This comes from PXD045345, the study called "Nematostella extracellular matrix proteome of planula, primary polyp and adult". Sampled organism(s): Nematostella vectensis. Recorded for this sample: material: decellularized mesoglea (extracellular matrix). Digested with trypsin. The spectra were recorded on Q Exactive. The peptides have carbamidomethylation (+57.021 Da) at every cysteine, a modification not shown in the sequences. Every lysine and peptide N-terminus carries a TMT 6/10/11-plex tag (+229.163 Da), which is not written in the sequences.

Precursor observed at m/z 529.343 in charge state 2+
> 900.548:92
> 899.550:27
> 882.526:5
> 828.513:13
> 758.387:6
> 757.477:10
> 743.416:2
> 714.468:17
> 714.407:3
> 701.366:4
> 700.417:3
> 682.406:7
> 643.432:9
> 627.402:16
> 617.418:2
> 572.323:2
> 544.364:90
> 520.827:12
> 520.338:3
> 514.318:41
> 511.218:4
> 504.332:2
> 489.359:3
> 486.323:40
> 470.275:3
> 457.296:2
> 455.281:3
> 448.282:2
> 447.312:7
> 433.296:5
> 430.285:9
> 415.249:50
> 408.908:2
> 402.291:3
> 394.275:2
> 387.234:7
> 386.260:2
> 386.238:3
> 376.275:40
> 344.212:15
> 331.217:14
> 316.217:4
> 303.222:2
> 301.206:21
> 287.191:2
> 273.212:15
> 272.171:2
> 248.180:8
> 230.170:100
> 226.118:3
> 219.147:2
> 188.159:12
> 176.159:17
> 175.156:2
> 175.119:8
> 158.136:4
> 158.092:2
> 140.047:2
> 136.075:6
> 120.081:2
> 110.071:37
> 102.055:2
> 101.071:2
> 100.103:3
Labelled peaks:
230.170	intact tag
544.364	y3+
514.318	b4+
376.275	y1+
486.323	a4+
714.468	y5+
344.212	b2+
520.827	parent-NH3++
430.285	y2-NH3+
447.312	y2+
682.406	b6+
316.217	a2+
226.118	internal GPA
520.338	parent-H2O++
287.191	b1+
457.296	b3+
Interpretation: GGLGPAK
Confidence in the match: 98%
Not ruled out: nothing close
Elemental formula: C42[13C]8H86N10[15N]2O12; Bond coverage: 6 of 6; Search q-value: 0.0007; Protein: Uncharacterized protein (NEMVEDRAFT_v1g240610, A7RTR0); Species: Nematostella vectensis; Neutral mass: 1056.671 Da; Stretches of unproven order: none